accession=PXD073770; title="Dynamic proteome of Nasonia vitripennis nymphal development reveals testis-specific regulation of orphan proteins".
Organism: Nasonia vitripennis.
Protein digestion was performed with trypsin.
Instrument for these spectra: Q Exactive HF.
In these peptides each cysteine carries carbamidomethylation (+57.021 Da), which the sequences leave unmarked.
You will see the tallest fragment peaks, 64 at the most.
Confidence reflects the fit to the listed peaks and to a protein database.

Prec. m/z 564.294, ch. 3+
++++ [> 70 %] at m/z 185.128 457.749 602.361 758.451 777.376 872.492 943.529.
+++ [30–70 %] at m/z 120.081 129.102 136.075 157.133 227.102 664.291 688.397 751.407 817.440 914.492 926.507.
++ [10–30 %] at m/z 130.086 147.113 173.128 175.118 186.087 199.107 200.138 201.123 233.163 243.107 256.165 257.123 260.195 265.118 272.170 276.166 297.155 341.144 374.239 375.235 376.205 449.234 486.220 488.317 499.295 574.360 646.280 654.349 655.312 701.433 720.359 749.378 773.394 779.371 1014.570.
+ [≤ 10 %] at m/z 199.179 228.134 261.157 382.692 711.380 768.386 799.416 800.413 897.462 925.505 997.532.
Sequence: KYGEEGLPENSINIK
Confidence in the match: 0.99
Theoretical neutral mass: 1689.8574 Da | Matched intensity: 38% | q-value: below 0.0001 | Stretches of unproven order: K1-G6, S11-I12
Peak assignments: 147.113 -> y1; 260.195 -> y2; 374.239 -> y3; 574.360 -> y5; 688.397 -> y6; 817.440 -> y7; 914.492 -> y8; 457.749 -> y8^2+; 664.291 -> b6; 777.376 -> b7; 129.102 -> y1-H2O; 130.086 -> y1-NH3; 800.413 -> y7-NH3; 897.462 -> y8-NH3; 449.234 -> y8-NH3^2+; 646.280 -> b6-H2O; 749.378 -> a7; 341.144 -> int. PEN; 136.075 -> imm Y